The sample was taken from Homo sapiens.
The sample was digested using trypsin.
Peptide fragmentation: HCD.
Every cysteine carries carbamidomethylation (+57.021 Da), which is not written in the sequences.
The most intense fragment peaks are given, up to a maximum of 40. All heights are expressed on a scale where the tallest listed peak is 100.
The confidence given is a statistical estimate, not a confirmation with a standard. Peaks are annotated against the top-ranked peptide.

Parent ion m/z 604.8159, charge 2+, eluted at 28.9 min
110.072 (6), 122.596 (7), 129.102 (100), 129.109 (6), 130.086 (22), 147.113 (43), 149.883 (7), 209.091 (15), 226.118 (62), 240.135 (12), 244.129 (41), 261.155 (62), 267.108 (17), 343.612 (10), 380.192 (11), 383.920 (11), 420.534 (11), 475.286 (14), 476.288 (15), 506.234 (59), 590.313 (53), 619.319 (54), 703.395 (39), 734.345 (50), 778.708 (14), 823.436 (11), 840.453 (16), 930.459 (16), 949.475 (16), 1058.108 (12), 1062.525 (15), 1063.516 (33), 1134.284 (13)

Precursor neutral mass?
Neutral mass = 2 × (m/z − 1.00728) = 1207.617 Da.

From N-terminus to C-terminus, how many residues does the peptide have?
Residue count: 10.

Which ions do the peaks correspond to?
imm(H) at 110.072, y1-H2O at 129.102, y1-NH3 at 130.086, y1 at 147.113, b2 at 240.135, y2-NH3 at 244.129, y2 at 261.155, int(EH) at 267.108, int(EHL) at 380.192, y4 at 475.286, b4 at 506.234, y5 at 590.313, b5 at 619.319, y6 at 703.395, b6 at 734.345, y7-NH3 at 823.436, y7 at 840.453, b8-H2O at 930.459, b9 at 1062.525

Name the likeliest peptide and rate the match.
(pyro)-QKEHLDTLNK
Confidence: 99%

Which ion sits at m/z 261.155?
m/z 261.155 is y2: the last 2 residues (NK), charge 1+.